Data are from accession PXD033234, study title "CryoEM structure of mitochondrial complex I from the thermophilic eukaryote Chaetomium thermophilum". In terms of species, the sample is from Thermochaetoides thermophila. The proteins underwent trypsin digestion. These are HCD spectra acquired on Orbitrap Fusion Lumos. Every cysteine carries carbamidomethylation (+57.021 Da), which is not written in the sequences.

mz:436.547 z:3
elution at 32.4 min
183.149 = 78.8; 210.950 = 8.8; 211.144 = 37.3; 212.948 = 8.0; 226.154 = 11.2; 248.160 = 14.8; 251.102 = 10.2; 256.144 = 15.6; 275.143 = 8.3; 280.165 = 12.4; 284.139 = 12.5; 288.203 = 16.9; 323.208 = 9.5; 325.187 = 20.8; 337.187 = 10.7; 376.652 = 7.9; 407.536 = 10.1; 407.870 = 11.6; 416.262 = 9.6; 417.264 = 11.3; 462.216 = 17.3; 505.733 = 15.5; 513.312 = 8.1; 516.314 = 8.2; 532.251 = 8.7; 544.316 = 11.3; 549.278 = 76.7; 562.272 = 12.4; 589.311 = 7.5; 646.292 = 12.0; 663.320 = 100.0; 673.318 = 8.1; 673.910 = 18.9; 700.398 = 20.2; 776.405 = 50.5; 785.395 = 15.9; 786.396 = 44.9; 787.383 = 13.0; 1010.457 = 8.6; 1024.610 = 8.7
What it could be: {"SPLSHDEFFTK": "probable, 90%"}
Chemical formula: C60H86N14O19 | Calculated mass: 1306.6194 Da | Share of listed intensity explained: 13% | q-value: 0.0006 | Protein: Uncharacterized protein (CTHT_0048610, G0SB22) | Residues: 2-12 | Taxon: Chaetomium thermophilum | Observed mass: 1306.619 Da | Stretches of unproven order: H5-F9, T10-K11
Fragment matches:
248.16	y2
280.17	b3-18
407.54	y10(3+)
407.87	y10(3+) M+1
462.22	y7(2+)
505.73	y8(2+)
562.27	y9(2+)
1010.46	y8